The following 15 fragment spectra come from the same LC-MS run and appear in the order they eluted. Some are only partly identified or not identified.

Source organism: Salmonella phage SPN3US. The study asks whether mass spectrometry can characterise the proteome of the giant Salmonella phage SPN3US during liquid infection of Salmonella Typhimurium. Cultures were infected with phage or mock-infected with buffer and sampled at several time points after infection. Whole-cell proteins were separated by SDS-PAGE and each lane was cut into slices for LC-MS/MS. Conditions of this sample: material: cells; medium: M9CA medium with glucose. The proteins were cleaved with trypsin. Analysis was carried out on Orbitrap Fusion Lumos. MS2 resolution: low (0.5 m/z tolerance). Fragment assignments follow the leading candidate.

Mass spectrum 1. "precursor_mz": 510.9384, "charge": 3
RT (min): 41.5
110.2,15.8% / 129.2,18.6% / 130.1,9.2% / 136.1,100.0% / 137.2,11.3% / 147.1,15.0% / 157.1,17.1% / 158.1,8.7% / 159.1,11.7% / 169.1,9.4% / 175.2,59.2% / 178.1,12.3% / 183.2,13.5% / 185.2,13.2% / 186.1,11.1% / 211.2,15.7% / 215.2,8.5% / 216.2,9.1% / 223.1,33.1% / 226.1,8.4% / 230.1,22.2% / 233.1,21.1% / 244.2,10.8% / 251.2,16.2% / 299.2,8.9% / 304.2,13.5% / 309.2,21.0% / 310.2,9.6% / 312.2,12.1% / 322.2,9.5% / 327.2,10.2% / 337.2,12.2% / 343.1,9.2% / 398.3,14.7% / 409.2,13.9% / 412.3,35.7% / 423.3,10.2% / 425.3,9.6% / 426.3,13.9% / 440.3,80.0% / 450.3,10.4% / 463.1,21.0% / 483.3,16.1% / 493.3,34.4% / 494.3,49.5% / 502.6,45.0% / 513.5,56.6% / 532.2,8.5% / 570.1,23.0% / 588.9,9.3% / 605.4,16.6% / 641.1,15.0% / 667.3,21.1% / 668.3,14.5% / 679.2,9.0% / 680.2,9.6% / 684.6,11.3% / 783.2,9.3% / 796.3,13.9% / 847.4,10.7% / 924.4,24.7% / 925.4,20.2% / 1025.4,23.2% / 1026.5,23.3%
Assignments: H immonium = 110.2; Y immonium = 136.1; y1 = 175.2; a2 = 223.1; b2 = 251.2; y2 = 312.2; b3 = 322.2; y3 = 425.3; y9^2 = 513.5; y10^2 = 570.1; y11^2 = 605.4; y12^2 = 641.1; y5 = 667.3; y13^2 = 684.6; y6 = 796.3; y8 = 924.4; y9 = 1025.4
Candidate: YSAAITGAEGK(cam)IHR
Reliability: 0.75

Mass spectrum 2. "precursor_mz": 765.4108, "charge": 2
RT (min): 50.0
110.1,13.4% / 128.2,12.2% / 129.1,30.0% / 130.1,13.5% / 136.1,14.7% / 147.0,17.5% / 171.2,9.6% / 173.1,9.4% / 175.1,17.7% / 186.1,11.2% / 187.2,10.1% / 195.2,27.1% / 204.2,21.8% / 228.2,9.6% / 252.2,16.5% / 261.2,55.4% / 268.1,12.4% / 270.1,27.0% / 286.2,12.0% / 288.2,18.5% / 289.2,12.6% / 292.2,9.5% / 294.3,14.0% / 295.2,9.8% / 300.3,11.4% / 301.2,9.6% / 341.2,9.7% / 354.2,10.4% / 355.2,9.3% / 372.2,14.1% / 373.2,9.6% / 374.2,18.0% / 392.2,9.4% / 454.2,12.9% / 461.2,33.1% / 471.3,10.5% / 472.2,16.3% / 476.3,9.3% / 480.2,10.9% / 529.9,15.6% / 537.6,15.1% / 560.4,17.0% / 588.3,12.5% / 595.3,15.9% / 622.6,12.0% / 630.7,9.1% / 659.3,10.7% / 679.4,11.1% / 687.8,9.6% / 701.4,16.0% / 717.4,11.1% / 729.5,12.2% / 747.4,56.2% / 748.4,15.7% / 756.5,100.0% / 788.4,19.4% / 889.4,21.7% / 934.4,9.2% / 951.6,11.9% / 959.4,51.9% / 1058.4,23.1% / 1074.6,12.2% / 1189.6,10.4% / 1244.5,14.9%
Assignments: a1 = 128.2; y1-H2O = 129.1; y1 = 147.0; y2-H2O = 186.1; b2-H2O = 195.2; y2 = 204.2; b3-H2O = 252.2; y3 = 261.2; b3 = 270.1; b4 = 341.2; y4 = 374.2; y5 = 461.2; y6 = 560.4; y12^2 = 595.3; y7 = 659.3; p-H2O^2 = 756.5; y8 = 788.4; y9 = 889.4; y11 = 1074.6; y12 = 1189.6
Candidate: (ac)-LGGADGKTEVVSIGGK
Reliability: 0.85
Explained intensity: 44%
Cleavages seen: 12 of 15

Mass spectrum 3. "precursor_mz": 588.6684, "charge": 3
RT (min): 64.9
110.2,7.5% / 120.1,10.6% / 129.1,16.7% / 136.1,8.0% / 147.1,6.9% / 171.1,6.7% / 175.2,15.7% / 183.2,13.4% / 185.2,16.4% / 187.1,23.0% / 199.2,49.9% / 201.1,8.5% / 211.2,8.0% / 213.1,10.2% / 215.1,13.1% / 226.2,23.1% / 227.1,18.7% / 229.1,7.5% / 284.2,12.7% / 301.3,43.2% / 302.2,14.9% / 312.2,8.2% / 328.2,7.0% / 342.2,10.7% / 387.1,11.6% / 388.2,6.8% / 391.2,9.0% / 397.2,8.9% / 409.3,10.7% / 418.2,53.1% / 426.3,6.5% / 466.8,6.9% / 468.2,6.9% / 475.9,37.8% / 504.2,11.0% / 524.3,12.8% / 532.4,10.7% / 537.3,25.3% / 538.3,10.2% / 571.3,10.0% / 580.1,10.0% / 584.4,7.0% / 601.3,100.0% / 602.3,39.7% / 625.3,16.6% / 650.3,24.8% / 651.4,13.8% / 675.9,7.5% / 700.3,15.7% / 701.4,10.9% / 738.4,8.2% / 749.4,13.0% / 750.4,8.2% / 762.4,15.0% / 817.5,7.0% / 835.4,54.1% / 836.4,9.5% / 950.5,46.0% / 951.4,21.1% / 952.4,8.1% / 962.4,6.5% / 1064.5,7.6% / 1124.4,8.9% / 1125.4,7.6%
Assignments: y1 = 175.2; a2 = 187.1; b2 = 215.1; b3-H2O = 284.2; y5^2 = 301.3; y3 = 391.2; b4-H2O = 397.2; y4 = 504.2; y5-NH3 = 584.4; y5 = 601.3; y5 isotope = 602.3; y6 = 700.3; b10 = 1064.5; y10 = 1124.4; y10 isotope = 1125.4
Candidate: (+26)-TSSIPKPDVIVPISER
Reliability: 0.85
Explained intensity: 30%
Cleavages seen: 7 of 15

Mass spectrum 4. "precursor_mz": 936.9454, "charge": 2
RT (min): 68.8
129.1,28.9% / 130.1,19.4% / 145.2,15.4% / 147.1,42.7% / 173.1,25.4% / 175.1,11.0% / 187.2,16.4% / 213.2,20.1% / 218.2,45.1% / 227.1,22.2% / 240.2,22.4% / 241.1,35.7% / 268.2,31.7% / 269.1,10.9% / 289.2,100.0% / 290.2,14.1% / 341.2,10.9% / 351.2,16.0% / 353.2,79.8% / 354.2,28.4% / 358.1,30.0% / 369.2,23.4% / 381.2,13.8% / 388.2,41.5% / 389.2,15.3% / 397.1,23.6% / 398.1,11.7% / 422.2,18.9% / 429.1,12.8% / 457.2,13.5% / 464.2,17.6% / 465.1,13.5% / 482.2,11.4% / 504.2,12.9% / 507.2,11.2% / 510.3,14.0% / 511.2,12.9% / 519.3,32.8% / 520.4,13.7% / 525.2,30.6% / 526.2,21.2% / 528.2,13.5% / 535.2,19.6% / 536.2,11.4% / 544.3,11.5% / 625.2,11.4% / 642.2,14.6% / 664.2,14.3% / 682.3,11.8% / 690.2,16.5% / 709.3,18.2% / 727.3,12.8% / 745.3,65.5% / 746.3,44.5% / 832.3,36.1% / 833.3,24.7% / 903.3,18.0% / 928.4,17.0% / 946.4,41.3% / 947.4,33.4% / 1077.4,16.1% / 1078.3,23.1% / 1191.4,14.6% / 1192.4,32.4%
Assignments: y1-H2O = 129.1; y1 = 147.1; b2 = 173.1; y2 = 218.2; b3-H2O = 268.2; y3 = 289.2; y4 = 388.2; y4 isotope = 389.2; b5-H2O = 422.2; y5 = 519.3; y5 isotope = 520.4; b6-H2O = 535.2; b7 = 682.3; y7 = 745.3; y8 = 832.3; y8 isotope = 833.3; y9 = 946.4; y10 = 1077.4
Candidate: ATID(-h2o)GLENMNSPEMVAAK
Reliability: 0.85
Explained intensity: 40%
Cleavages seen: 11 of 17

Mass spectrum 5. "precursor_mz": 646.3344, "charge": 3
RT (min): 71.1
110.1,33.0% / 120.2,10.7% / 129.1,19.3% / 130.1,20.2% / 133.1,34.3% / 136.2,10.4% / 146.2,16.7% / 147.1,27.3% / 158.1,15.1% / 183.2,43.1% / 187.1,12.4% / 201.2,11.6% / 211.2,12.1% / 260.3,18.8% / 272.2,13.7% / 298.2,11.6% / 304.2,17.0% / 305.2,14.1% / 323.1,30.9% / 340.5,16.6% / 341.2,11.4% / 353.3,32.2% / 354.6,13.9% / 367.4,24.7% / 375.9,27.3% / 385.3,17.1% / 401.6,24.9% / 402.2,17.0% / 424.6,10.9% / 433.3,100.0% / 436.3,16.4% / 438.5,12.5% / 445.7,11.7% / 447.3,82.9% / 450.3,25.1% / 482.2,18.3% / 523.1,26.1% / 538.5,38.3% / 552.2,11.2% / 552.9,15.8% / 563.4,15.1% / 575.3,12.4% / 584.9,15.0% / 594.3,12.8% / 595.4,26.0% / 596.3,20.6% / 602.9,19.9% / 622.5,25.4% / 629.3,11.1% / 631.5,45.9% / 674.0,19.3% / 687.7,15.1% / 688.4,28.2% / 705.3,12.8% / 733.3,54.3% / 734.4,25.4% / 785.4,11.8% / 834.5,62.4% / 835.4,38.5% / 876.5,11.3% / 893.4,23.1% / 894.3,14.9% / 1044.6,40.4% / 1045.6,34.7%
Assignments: H immonium = 110.1; y1-H2O = 129.1; y1-NH3 = 130.1; y1 = 147.1; a2 = 158.1; y2 = 260.3; b3 = 323.1; b6^2 or y6^2 = 367.4; b4 = 436.3; b7^2 = 447.3; y3 = 450.3; y9^2 = 523.1; b9^2 = 552.2; y4 = 563.4; y14^3 = 584.9; b10^2 or y10^2 = 602.9; b11-H2O^2 = 622.5; b11^2 = 631.5; a6 = 705.3; b6 = 733.3; b6 isotope = 734.4; y7 = 834.5; y7 isotope = 835.4; y14^2 = 876.5; b7 = 893.4; b7 isotope = 894.3; y9 = 1044.6
Candidate: NAHIC(cam)HC(cam)PITGLIW(kyn)IK
Reliability: 0.90
Explained intensity: 50%
Cleavages seen: 11 of 15

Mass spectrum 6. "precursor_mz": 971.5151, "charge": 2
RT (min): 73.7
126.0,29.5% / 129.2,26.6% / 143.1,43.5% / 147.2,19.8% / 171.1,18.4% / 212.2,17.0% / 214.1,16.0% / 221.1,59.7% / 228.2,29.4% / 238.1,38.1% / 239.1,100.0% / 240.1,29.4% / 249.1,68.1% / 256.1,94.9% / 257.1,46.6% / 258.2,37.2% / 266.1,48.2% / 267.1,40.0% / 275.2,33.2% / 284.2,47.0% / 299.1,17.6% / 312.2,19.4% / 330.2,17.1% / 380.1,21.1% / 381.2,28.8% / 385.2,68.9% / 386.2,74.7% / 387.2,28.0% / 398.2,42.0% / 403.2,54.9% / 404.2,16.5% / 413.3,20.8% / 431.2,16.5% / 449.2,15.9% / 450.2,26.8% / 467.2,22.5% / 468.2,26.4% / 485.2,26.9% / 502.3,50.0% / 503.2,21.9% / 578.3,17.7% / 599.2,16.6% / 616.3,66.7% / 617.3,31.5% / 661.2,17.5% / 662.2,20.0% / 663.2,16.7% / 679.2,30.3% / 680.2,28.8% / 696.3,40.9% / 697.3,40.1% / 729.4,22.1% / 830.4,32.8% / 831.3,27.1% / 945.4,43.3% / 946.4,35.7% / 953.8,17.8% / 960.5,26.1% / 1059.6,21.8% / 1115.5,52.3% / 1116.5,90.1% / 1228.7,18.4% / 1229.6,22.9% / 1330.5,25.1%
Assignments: a1 = 143.1; y1 = 147.2; b1 = 171.1; a2 = 256.1; b2-H2O = 266.1; y2 = 275.2; b2 = 284.2; b3-H2O = 380.1; b3-NH3 = 381.2; y3-H2O = 385.2; y3-NH3 = 386.2; y3-NH3 isotope = 387.2; b3 = 398.2; y3 = 403.2; y3 isotope = 404.2; b4-H2O = 467.2; b4-NH3 = 468.2; b4 = 485.2; y4 = 502.3; y4 isotope = 503.2; y5-NH3 = 599.2; y5 = 616.3; y5 isotope = 617.3; b6-H2O = 696.3; y6 = 729.4; y7 = 830.4; y8 = 945.4; y10 = 1115.5; y11 = 1228.7
Candidate: (ac)-QINSQTLGLDTLNVQQK
Reliability: 0.85
Explained intensity: 50%
Cleavages seen: 14 of 16

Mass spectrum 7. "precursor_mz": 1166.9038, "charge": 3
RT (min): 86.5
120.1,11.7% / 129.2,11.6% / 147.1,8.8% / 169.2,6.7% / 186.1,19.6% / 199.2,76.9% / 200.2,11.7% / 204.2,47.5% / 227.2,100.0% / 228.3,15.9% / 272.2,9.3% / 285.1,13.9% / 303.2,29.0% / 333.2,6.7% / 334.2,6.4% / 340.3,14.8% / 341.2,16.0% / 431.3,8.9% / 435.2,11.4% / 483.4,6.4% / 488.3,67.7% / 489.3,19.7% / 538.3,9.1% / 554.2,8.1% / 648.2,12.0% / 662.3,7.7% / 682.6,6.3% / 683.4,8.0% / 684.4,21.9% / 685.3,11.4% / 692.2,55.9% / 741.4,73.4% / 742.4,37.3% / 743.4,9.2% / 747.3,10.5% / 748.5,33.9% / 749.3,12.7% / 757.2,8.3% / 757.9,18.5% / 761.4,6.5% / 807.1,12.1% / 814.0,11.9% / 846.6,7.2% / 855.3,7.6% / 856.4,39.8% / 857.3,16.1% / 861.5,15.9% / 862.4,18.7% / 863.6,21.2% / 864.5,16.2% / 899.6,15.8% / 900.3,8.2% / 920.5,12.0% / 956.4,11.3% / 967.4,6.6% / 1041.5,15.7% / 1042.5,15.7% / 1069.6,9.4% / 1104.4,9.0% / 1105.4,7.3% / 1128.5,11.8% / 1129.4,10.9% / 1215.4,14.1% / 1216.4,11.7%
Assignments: F immonium = 120.1; y1-H2O = 129.2; y1 = 147.1; y2-H2O = 186.1; a2 = 199.2; y2 = 204.2; b2 = 227.2; y3 = 303.2; b3 = 340.3; y4 = 431.3; y5 = 488.3; y5 isotope = 489.3; b6-H2O = 662.3; y7 = 684.4; y7 isotope = 685.3; y8 = 741.4; y8 isotope = 742.4; y9 = 856.4; y9 isotope = 857.3; b16^2 = 861.5; y11 = 1041.5; y12 = 1128.5; y13 = 1215.4; y13 isotope = 1216.4
Candidate: LILPDQGLHVDGGQYDMVNAFSSGQN(deam)GPVGQVGK
Reliability: 0.85
Explained intensity: 58%
Cleavages seen: 14 of 33

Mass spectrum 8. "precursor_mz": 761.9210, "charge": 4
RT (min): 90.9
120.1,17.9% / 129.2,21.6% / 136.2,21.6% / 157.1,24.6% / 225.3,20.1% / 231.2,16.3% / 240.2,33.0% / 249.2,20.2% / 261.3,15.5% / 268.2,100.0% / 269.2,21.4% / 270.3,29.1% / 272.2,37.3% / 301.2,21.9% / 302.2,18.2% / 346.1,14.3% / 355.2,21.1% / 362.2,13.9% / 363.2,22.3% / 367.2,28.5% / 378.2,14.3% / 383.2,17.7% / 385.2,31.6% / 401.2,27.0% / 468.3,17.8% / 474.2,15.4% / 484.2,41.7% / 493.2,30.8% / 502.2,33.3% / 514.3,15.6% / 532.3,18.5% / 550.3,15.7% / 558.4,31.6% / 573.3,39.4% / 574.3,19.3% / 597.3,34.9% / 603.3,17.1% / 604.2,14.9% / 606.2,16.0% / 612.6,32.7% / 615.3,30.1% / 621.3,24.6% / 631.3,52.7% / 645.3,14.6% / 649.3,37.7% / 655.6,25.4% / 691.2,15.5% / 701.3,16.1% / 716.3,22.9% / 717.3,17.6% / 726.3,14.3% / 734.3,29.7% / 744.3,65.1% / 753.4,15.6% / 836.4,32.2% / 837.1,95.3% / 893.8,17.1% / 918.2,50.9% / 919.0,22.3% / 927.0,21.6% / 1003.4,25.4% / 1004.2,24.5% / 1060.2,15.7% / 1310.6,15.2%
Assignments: Y immonium = 136.2; y1-H2O = 157.1; a2 = 240.2; b2 = 268.2; y2-H2O = 270.3; b3 = 367.2; y3-H2O = 401.2; b4 = 468.3; y10^2 = 550.3; y16^3 = 558.4; y5 = 573.3; y5 isotope = 574.3; y17^3 or b6 = 612.6; y12^2 = 655.6; y13^2 = 691.2; y6 = 701.3; y16^2 = 836.4; y26^3 = 893.8; y17^2 = 918.2; y19^2 = 1003.4
Candidate: (+26)-IQVTGSEGELGIYPGHAPLLTAIKPGMIR
Reliability: 0.85
Explained intensity: 35%
Cleavages seen: 11 of 28

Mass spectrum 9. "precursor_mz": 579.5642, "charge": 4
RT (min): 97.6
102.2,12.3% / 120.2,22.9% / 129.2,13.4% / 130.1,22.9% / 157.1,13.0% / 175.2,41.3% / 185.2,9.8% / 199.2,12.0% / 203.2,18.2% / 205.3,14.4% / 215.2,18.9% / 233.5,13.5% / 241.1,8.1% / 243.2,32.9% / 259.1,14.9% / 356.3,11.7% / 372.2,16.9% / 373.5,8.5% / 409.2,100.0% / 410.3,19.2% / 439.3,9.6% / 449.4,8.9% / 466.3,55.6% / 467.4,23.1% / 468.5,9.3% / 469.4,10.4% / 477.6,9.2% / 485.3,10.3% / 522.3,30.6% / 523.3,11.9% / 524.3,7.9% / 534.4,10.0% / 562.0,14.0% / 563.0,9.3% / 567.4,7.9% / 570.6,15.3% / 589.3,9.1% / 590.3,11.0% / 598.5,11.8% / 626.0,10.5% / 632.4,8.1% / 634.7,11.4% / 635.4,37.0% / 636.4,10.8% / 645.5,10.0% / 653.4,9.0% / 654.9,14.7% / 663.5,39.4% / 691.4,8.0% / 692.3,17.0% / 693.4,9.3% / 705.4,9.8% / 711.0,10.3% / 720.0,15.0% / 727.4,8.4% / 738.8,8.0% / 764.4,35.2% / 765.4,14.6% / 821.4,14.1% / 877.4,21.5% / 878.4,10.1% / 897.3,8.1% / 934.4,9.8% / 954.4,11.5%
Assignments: -
Candidate: no reliable match

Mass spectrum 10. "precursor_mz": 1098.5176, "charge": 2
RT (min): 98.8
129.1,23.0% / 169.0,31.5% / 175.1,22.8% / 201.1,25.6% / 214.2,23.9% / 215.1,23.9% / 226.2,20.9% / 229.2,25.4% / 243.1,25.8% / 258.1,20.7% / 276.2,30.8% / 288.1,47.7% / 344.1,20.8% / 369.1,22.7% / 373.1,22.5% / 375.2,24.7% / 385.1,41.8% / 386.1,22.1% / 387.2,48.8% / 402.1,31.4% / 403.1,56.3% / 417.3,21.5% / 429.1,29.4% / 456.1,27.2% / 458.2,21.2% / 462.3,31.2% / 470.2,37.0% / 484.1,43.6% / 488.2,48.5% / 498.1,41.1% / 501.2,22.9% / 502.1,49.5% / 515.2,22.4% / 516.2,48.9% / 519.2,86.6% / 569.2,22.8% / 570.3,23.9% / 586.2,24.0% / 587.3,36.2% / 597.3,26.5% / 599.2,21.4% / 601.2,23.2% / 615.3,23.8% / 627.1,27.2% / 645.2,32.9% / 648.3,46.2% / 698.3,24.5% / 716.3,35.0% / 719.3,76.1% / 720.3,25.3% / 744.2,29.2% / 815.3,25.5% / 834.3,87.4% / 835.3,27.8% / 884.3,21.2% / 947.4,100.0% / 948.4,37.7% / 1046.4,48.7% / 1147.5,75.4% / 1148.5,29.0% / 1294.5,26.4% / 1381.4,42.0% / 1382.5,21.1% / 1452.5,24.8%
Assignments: y1-H2O = 129.1; b2 = 215.1; y2-H2O = 258.1; y2 = 276.2; b4-H2O = 369.1; y3 = 375.2; b4 = 387.2; y4 = 462.3; b5-H2O = 484.1; y5-H2O = 501.2; b5 = 502.1; y5 = 519.2; a6 = 587.3; b6-H2O = 597.3; b6 = 615.3; y6 = 648.3; a7 = 716.3; y7 = 719.3; y7 isotope = 720.3; b7 = 744.2; b8 = 815.3; y8 = 834.3; y8 isotope = 835.3; b9-H2O = 884.3; y9 = 947.4; y9 isotope = 948.4; y10 = 1046.4; y11 = 1147.5; y11 isotope = 1148.5; y12 = 1294.5; y13 = 1381.4; y13 isotope = 1382.5
Candidate: VN(deam)GDDLEASFTVIDAEGSVEK
Reliability: 0.95
Explained intensity: 57%
Cleavages seen: 17 of 20

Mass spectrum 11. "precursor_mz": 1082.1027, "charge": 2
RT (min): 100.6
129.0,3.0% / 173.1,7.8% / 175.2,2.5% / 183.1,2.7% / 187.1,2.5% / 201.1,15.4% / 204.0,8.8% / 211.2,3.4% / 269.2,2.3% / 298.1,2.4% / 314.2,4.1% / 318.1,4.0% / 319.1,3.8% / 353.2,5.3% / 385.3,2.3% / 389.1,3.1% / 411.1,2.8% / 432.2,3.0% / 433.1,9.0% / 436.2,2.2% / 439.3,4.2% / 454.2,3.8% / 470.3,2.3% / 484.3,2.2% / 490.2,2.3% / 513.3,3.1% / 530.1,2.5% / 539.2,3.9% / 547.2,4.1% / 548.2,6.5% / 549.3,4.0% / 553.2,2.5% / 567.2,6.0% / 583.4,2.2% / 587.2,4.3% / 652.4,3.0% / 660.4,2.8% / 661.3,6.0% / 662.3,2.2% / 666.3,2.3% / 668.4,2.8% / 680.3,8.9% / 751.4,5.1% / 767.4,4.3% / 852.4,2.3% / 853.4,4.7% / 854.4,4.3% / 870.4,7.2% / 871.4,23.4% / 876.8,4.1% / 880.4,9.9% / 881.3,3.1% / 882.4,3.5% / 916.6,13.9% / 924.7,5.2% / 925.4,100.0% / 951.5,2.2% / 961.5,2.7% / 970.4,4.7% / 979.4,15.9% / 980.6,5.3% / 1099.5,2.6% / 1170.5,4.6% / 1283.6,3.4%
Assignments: y1-H2O = 129.0; a2 = 173.1; b2-H2O = 183.1; y2-NH3 = 187.1; b2 = 201.1; y2 = 204.0; b3 = 314.2; y3 = 319.1; b4 = 411.1; y4 = 433.1; b5-H2O = 490.2; y5-H2O = 530.1; b6-H2O = 547.2; y5 = 548.2; y6 = 661.3; y6 isotope = 662.3; b7 = 666.3; b8 = 767.4; a9 = 852.4; y8-H2O = 853.4; y8 = 871.4; b9 = 880.4; b9 isotope = 881.3; y18-H2O^2 = 916.6; y18^2 = 925.4; y9 = 970.4; y10 = 1099.5; y11 = 1170.5; y12 = 1283.6
Candidate: SIIPPGTTLLAEVPLLDNN(deam)GK
Reliability: 0.90
Close rivals: SIIPPGTTLLAEVPLLDN(deam)NGK, 0.05
The site of the modification is ambiguous.
Explained intensity: 65%
Cleavages seen: 15 of 20

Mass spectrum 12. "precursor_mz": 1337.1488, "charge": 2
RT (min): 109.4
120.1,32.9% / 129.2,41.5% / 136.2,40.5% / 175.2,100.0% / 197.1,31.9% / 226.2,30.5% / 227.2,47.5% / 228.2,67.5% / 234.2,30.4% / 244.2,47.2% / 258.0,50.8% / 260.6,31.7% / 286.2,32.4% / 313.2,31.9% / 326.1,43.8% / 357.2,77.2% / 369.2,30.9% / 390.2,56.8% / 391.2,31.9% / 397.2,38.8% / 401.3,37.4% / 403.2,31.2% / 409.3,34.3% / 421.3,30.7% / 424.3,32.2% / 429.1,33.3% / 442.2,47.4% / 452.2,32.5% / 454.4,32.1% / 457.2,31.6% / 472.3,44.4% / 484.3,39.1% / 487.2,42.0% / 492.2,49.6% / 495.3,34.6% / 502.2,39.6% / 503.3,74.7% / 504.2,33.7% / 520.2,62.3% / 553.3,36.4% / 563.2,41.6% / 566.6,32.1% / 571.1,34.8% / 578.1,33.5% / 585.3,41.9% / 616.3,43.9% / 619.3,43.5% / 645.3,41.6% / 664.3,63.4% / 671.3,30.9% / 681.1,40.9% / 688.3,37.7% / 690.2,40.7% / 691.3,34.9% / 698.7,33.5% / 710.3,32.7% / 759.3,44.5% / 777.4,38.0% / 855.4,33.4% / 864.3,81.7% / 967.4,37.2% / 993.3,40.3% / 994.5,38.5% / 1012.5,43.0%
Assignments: y1 = 175.2; b2 = 228.2; b3 = 357.2; y4 = 492.2; b4-H2O = 502.2; b4 = 520.2; y5 = 563.2; b5 = 619.3; y6 = 664.3; y7 = 777.4; y8 = 864.3; b8 = 967.4; y9 = 993.3
Candidate: VQEYVANYINADWIESLTATSER selected as M+1
Reliability: 0.55
Close rivals: VQEYVANYVNAEWIESLTATSER selected as M+1, 0.35
Different peptides fit this precursor.

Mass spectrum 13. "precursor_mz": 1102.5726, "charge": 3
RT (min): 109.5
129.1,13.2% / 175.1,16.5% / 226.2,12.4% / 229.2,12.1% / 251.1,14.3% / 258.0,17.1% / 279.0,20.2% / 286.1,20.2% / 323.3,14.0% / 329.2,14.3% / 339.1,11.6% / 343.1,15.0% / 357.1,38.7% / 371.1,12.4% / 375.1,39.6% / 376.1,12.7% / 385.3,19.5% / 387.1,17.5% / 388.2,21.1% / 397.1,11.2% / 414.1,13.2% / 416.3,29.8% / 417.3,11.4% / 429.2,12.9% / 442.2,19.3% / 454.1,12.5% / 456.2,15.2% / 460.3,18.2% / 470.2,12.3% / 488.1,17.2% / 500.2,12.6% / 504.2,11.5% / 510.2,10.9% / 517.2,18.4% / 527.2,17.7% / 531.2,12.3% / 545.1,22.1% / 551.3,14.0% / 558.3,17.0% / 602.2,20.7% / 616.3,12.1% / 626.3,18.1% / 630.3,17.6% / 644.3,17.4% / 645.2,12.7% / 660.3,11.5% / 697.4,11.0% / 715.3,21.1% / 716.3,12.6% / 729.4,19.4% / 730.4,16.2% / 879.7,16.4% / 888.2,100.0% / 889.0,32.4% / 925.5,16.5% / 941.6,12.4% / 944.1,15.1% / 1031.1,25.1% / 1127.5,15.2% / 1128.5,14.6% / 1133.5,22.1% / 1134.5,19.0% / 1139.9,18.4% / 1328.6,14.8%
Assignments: y1 = 175.1; y2-NH3 = 286.1; b4-H2O = 357.1; b4 = 375.1; b4 isotope = 376.1; y3 = 416.3; y3 isotope = 417.3; b5-H2O = 470.2; b5 = 488.1; a6 = 517.2; b6-H2O = 527.2; y4 = 531.2; b6 = 545.1; y5 = 602.2; a7 = 616.3; b7-H2O = 626.3; b7 = 644.3; y6-H2O or b8-H2O = 697.4; b8 or y6 = 715.3; y16^2 = 888.2; y8 = 925.5; y21^2 = 1139.9
Candidate: N(deam)GSDLGVADVVFAGVEPPKLDANNPIIADLQR
Reliability: 0.90
Explained intensity: 43%
Cleavages seen: 11 of 31

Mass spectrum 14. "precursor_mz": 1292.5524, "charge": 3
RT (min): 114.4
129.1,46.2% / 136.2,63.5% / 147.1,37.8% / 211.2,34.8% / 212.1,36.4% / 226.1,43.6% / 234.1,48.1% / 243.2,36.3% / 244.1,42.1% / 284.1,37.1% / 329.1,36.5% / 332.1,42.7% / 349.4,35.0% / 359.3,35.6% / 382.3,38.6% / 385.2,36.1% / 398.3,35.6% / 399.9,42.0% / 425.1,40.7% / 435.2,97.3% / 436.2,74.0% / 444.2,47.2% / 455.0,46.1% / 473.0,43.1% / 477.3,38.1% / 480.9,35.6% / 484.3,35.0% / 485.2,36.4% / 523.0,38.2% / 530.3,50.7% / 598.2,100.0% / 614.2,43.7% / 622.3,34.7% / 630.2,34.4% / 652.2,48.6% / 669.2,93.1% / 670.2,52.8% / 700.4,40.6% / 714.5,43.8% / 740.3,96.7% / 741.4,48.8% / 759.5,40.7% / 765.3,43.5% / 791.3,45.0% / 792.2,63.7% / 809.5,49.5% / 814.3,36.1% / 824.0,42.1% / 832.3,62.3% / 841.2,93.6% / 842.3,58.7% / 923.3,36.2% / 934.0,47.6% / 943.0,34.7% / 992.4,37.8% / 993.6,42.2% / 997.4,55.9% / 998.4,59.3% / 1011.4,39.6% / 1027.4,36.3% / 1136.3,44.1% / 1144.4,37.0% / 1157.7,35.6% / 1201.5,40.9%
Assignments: y1-H2O = 129.1; Y immonium = 136.2; y1 = 147.1; y2 = 234.1; y4 = 435.2; y5 = 598.2; y6 = 669.2; y6 isotope = 670.2; y7 = 740.3; y7 isotope = 741.4; b15^2 or b7-H2O = 791.3; y8 = 841.2; y8 isotope = 842.3; b8 = 923.3; y10 = 997.4; y11 = 1144.4; y12 = 1201.5
Candidate: NQDNHSINSQN(deam)GDGVGYTM(ox)AYEFDGFGVTAAYSNSK
Reliability: 0.60
Close rivals: NQDNHSINSQNGDGVGYTM(ox)AYEFDGFGVTAAYSNSK selected as M+1, 0.05; NQDNHSINSQ(deam)NGDGVGYTM(ox)AYEFDGFGVTAAYSNSK, 0.05

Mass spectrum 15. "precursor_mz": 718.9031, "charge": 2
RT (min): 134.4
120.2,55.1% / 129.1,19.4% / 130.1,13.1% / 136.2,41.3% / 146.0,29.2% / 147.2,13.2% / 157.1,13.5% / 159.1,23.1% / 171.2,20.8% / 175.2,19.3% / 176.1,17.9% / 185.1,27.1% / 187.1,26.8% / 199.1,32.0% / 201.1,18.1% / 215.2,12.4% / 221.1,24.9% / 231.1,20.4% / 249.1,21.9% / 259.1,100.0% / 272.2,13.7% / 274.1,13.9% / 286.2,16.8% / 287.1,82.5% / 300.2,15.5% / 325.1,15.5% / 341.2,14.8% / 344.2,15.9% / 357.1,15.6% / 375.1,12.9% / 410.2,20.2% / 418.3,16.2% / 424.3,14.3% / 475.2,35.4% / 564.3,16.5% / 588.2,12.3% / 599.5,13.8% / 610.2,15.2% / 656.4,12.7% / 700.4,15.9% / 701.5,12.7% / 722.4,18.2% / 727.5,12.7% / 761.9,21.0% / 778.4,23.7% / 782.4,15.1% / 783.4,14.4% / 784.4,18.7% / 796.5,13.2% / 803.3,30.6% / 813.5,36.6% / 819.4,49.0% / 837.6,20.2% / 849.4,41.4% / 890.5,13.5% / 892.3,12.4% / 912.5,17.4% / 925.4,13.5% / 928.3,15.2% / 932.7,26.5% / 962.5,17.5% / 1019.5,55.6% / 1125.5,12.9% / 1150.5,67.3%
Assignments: F immonium = 120.2; y1-H2O = 157.1; y1 = 175.2; a2 = 259.1; b2 = 287.1; b3 = 418.3; b4 = 475.2; y4 = 564.3; b5 = 588.2; y6 = 778.4; y7 = 849.4; y8 = 962.5; y9 = 1019.5; y10 = 1150.5
Candidate: (+26)-IFMGLATIFLER
Reliability: 0.85
Explained intensity: 37%
Cleavages seen: 7 of 11